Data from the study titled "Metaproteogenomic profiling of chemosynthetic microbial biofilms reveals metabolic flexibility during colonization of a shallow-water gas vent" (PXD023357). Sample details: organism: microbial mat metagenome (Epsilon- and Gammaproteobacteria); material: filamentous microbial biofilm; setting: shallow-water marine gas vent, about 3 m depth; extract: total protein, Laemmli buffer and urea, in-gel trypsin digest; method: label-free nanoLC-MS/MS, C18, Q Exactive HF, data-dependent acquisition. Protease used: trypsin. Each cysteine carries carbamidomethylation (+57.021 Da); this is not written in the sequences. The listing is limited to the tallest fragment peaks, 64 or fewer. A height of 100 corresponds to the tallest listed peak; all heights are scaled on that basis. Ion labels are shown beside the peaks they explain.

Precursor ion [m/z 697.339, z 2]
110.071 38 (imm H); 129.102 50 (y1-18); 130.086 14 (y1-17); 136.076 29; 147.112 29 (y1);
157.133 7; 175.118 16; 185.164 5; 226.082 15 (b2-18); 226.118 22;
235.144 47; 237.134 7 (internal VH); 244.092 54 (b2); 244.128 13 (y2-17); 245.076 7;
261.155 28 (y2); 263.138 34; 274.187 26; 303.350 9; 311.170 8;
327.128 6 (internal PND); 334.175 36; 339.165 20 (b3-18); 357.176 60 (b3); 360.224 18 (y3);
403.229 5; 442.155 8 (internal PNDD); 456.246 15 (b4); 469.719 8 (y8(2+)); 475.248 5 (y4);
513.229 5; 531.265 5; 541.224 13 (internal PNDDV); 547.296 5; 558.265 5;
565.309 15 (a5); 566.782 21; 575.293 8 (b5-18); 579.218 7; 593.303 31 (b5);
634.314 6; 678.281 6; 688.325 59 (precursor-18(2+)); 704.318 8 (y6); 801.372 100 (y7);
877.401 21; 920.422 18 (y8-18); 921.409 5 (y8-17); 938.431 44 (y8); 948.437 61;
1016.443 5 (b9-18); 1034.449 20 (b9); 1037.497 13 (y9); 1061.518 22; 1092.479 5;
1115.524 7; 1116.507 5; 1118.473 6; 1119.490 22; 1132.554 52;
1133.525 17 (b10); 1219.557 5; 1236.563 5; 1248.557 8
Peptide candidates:
1. ENLVHPNDDVNK: very strong, 99%
Chemical formula: C58H92N18O22
Monoisotopic mass: 1392.6634 Da
Intensity explained: 59%
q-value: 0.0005
Observed mass: 1392.663 Da